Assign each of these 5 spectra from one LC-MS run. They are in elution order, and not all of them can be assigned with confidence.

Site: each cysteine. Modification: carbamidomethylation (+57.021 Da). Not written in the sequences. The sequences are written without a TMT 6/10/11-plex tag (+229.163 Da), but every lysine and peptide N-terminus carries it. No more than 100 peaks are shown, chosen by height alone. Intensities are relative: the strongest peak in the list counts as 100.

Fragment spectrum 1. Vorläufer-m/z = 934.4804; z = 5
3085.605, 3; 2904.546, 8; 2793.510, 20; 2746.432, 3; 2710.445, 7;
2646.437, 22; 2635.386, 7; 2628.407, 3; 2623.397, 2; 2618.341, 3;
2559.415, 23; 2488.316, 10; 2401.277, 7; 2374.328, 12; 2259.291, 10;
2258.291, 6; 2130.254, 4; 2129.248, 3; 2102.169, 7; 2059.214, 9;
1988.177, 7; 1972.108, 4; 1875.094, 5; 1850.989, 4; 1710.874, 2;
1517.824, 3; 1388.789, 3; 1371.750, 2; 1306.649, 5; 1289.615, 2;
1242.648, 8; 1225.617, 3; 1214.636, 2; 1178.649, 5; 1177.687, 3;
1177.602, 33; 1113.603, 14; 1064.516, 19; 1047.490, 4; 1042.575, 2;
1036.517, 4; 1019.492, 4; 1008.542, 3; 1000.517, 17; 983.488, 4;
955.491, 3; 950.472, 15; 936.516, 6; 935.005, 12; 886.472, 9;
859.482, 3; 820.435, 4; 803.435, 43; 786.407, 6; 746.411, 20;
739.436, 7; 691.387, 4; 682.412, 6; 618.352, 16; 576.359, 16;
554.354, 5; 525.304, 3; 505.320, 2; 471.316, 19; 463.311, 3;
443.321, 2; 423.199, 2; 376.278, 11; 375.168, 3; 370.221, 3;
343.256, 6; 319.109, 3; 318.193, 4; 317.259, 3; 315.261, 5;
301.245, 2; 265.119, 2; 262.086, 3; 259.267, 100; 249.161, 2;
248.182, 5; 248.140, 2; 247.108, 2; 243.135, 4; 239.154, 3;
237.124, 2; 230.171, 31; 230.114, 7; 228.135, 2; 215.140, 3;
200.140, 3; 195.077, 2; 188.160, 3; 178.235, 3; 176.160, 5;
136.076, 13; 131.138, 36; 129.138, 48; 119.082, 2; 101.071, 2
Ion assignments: 376.278 [y1 +K], 505.320 [y2 +E], 576.359 [y3 +A], 691.387 [y4 +D], 820.435 [y5 +E], 1177.687 [y6 +K], 2623.397 [y17], 2710.445 [y18 +S], 343.256 [b1 +L], 471.316 [b2 +Q], 950.472 [b6], 1064.516 [b7 +N], 1177.602 [b8 +L], 1306.649 [b9 +E], 1388.789 [y8-CH4SO], 1517.824 [y9-CH4SO], 1875.094 [y10-CH4SO], 1988.177 [y11-CH4SO], 2059.214 [y12-CH4SO], 2130.254 [y13-CH4SO], 2259.291 [y14-CH4SO], 2374.328 [y15-CH4SO], 2559.415 [y17-CH4SO], 2646.437 [y18-CH4SO], 2793.510 [y19-CH4SO], 1850.989 [y26-H2O^2+], 1047.490 [b7-NH3], 1289.615 [b9-NH3], 315.261 [a1], 443.321 [a2], 1036.517 [a7], 101.071 [imm Q], 136.076 [imm Y], 230.171 [cleaved tag], 129.138 [tag reporter], 131.138 [tag reporter]
Peptide candidates:
1. LQM[Dioxidation]QGMNLELYTQFSGQDEAALKEQM[Oxidation]KEDAEK, probability 30%
2. LQMQGM[Dioxidation]NLELYTQFSGQDEAALKEQM[Oxidation]KEDAEK, probability 5%
The site of the modification is ambiguous.

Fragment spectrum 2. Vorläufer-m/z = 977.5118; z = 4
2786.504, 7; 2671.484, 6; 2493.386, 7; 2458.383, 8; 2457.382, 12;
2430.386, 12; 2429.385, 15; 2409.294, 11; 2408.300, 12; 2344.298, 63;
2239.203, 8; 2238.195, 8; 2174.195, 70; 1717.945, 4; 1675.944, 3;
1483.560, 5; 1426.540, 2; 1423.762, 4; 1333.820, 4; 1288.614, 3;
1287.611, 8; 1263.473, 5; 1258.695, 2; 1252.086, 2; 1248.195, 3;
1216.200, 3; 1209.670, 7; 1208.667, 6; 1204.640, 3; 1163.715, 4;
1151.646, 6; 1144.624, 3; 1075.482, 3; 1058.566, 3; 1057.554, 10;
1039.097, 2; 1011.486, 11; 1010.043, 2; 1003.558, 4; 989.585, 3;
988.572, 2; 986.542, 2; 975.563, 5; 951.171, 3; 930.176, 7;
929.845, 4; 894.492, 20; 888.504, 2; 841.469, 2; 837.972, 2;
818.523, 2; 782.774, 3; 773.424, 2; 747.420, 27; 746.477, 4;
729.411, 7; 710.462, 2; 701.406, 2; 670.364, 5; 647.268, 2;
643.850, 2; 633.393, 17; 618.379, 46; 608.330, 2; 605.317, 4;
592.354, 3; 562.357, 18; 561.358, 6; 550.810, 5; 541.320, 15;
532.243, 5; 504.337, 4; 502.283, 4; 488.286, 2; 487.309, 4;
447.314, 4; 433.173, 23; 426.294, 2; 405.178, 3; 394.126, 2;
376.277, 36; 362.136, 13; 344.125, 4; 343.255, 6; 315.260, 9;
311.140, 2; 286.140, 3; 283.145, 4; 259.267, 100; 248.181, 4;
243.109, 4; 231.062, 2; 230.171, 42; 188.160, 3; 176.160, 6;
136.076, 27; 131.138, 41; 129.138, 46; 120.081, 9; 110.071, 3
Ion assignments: 376.277 [y1 +K], 504.337 [y2 +Q], 561.358 [y3 +G], 618.379 [y4 +G], 747.420 [y5 +E], 894.492 [y6 +F], 1057.554 [y7 +Y], 1287.611 [y9 +N[Deamidated]D], 343.255 [b1 +L], 605.317 [b3 +M[Oxidation]D], 1075.482 [b7], 773.424 [b9^2+ +KL], 2238.195 [b16], 2408.300 [b18 +LG], 1204.640 [b18^2+], 487.309 [y2-NH3], 729.411 [y5-H2O], 426.294 [b2-CH4SO], 541.320 [b3-CH4SO], 670.364 [b4-CH4SO], 1011.486 [b7-CH4SO], 2174.195 [b16-CH4SO], 2344.298 [b18-CH4SO], 2457.382 [b19-CH4SO], 2671.484 [b21-CH4SO], 2786.504 [b22-CH4SO], 315.260 [a1], 243.109 [int(GGQ)], 286.140 [int(DLG)], 394.126 [int(N[Deamidated]DY)], 120.081 [imm F], 136.076 [imm Y], 230.171 [cleaved tag], 129.138 [tag reporter], 131.138 [tag reporter], 1058.566 [y7 iso1], 1288.614 [y9 iso1], 2239.203 [b16 iso1], 2409.294 [b18 iso1], 2458.383 [b19-CH4SO iso1]
Peptide candidates:
1. LM[Oxidation]DEPEDKLPRPVGADLGLVN[Deamidated]DYFEGGQK, probability 90%
PTMs: oxidation on M2 and deamidation on N21 | From protein: Phosphoglucosamine mutase (glmM, O34824) | Residues whose order the peaks leave open: M2-D3, E4-D7, K8-L9, P10-D16, L17-G18, L19-V20, N21-D22

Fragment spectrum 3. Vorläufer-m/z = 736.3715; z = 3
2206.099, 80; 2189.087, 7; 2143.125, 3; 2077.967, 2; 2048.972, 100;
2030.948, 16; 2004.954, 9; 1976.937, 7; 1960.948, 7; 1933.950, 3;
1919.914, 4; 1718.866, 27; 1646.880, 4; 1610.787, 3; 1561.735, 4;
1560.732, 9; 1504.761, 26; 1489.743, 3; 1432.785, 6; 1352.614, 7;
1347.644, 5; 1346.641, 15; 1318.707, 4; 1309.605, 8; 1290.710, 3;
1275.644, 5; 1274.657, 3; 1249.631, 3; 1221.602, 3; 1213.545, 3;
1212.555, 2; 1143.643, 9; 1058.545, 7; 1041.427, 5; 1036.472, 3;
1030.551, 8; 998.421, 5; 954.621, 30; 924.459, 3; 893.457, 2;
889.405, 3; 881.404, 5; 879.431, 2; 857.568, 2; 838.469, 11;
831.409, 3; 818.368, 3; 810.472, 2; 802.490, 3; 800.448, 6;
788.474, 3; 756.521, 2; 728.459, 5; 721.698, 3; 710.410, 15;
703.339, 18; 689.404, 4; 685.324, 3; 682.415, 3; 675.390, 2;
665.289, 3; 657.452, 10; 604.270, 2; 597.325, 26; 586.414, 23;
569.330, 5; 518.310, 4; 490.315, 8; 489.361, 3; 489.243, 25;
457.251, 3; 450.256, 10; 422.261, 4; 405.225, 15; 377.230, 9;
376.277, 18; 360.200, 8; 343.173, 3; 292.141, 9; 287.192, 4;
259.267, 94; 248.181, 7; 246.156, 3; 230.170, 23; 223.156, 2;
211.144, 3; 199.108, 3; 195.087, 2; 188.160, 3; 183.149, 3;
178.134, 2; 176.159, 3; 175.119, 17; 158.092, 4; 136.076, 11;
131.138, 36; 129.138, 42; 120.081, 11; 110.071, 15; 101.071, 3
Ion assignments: no assignments
Peptide candidates: unknown

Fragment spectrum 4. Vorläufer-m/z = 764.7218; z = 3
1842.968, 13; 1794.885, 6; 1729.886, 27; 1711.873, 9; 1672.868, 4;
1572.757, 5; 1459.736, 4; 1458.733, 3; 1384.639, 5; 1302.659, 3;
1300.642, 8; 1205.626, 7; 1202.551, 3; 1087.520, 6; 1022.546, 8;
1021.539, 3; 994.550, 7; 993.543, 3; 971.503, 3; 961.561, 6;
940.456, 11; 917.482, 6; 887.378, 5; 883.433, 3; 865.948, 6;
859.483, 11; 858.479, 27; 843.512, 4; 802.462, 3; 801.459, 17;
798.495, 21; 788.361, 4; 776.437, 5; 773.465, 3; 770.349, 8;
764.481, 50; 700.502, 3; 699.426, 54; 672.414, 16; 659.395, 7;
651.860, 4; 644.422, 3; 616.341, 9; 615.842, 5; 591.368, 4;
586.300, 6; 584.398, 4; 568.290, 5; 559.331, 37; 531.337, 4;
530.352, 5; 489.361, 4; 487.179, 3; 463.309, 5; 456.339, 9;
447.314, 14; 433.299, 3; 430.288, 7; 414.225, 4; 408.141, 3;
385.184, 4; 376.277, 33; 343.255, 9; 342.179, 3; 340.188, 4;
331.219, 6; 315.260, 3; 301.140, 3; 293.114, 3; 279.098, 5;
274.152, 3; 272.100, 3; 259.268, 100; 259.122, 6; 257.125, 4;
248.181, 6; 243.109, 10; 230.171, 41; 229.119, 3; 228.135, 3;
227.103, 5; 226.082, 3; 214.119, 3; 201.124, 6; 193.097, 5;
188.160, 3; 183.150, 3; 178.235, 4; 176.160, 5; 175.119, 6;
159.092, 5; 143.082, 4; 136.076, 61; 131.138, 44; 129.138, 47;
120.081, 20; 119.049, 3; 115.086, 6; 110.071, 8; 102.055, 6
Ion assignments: 175.119 [y1 +R], 586.300 [y4 +YTF], 770.349 [y6 +SD[Dehydrated]], 883.433 [y7 +L], 940.456 [y8 +G], 1087.520 [y9 +F], 1202.551 [y10 +D], 343.255 [b1 +L], 456.339 [b2 +I], 584.398 [b3 +Q], 699.426 [b4 +D], 798.495 [b5 +V], 961.561 [b6 +Y], 1205.626 [b8 +ED], 568.290 [y4-H2O], 788.361 [y13-H2O^2+], 315.260 [a1], 408.141 [int(YED)], 102.055 [imm E], 120.081 [imm F], 136.076 [imm Y], 230.171 [cleaved tag], 129.138 [tag reporter], 131.138 [tag reporter]
Peptide candidates:
1. LIQDVYEDFGLSD[Dehydrated]YTFR, probability 45%
2. LIQDVYEDFGLS[Dehydrated]DYTFR, probability 30%
3. LIQDVYEDFGLSDYT[Dehydrated]FR, probability 15%
The site of the modification is ambiguous.
From protein: Threonine--tRNA ligase 1 (thrS, P18255)

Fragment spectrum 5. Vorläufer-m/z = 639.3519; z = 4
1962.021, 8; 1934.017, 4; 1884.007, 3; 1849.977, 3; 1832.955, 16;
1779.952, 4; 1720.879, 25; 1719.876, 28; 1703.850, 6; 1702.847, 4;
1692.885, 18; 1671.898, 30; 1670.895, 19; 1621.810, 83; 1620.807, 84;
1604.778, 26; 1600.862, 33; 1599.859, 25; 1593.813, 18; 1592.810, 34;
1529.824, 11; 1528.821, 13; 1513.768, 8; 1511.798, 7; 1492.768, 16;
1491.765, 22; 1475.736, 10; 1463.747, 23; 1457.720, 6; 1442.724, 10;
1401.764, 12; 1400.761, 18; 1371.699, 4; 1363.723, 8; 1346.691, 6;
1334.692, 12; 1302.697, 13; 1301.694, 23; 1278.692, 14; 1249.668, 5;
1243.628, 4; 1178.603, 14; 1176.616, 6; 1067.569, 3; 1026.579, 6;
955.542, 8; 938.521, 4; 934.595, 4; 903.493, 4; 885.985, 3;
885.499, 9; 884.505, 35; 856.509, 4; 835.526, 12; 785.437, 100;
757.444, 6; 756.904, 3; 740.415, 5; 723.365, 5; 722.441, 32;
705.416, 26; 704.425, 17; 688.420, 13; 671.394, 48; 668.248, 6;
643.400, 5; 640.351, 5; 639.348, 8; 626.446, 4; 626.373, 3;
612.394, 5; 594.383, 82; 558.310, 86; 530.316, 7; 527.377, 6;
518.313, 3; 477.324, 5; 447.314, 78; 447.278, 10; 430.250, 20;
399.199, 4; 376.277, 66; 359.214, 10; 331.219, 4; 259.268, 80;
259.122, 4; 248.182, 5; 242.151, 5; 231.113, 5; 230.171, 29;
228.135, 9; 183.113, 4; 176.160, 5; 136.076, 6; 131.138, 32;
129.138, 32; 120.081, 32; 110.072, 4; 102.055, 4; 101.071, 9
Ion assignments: 376.277 [y1 +K], 447.314 [y2 +A], 594.383 [y3 +F], 722.441 [y4 +Q], 835.526 [y5 +L], 934.595 [y6 +V], 1301.694 [y9 +SE[Cation:Na]E], 1400.761 [y10 +V], 1528.821 [y11 +Q], 1599.859 [y12 +A], 1670.895 [y13 +A], 1884.007 [y15 +NV], 359.214 [b1 +E], 430.250 [b2 +A], 558.310 [b3 +Q], 671.394 [b4 +L], 785.437 [b5 +N], 884.505 [b6 +V], 955.542 [b7 +A], 1026.579 [b8 +A], 1491.765 [b12], 1620.807 [b13 +E], 1719.876 [b14 +V], 1832.955 [b15 +L], 705.416 [y4-NH3], 1511.798 [y11-NH3], 938.521 [b7-NH3], 1702.847 [b14-NH3], 331.219 [a1], 530.316 [a3], 643.400 [a4], 757.444 [a5], 856.509 [a6], 1592.810 [a13], 228.135 [int(LN)], 242.151 [int(QL)], 101.071 [imm Q], 102.055 [imm E], 120.081 [imm F], 230.171 [cleaved tag], 129.138 [tag reporter], 131.138 [tag reporter], 1302.697 [y9 iso1], 1401.764 [y10 iso1], 1492.768 [b12 iso1], 1529.824 [y11 iso1], 1593.813 [a13 iso1], 1600.862 [y12 iso1], 1621.810 [b13 iso1], 1671.898 [y13 iso1], 1703.850 [b14-NH3 iso1], 1720.879 [b14 iso1]
Peptide candidates:
1. EAQLNVAAQVSEEVLQFAK plus a sodium ion in place of a proton (+21.982 Da), site not determined, probability 90%
From protein: D-3-phosphoglycerate dehydrogenase (serA, P35136)

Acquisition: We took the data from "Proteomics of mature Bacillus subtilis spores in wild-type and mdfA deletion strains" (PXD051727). Species: Bacillus subtilis PY79. The study asks how metabolic differentiation during sporulation, which depends on the mdfA (yjbA) gene, affects the proteome of mature Bacillus subtilis spores. Wild-type and mdfA deletion spores were labelled with two TMT10plex tags (129C and 130N), combined, and split into eight high-pH reversed-phase fractions. Sample conditions: strain: PY79; material: mature spores; extract: high pH reversed-phase peptide fraction; fraction: 4. Proteins were subjected to digestion with trypsin. Measured on Orbitrap Fusion.